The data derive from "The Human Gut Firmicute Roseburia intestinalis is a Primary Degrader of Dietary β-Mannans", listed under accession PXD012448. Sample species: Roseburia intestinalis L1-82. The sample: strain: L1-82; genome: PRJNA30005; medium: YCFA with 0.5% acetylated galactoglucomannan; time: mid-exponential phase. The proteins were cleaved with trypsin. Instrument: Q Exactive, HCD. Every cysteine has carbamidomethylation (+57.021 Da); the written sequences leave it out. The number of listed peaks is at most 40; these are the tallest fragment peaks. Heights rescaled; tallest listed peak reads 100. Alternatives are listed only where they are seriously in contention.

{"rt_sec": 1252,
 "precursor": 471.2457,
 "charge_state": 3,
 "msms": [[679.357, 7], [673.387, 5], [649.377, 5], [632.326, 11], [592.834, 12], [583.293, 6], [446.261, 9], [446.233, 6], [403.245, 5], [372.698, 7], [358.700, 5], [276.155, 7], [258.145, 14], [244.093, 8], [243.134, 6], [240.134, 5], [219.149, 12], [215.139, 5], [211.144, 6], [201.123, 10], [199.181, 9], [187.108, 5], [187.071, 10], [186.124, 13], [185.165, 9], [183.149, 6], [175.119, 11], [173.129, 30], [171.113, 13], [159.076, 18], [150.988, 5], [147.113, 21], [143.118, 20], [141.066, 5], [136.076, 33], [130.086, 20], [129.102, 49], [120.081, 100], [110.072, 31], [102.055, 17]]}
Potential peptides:
* FVRFETGEGLEK: confident, 99%
Theoretical neutral mass: 1410.7143 Da; Precursor mass error: +0.7 ppm; Intensity explained: 50%; Bonds covered: 7 of 11; Protein: Elongation factor Ts (tsf, C7GBS4); Neutral mass: 1410.715 Da; Order taken from the database: F1-V2, F4-E5, G7-E8, G9-L10
Annotation: y1 147.11 | y2 276.16 | y4 446.26 | y6 632.33 | y10(2+) 583.29 | b3 403.25 | b5 679.36 | y1-18 129.10 | y1-17 130.09 | y2-18 258.15 | a2 219.15 | int. GEG 244.09 | imm E 102.06 | imm F 120.08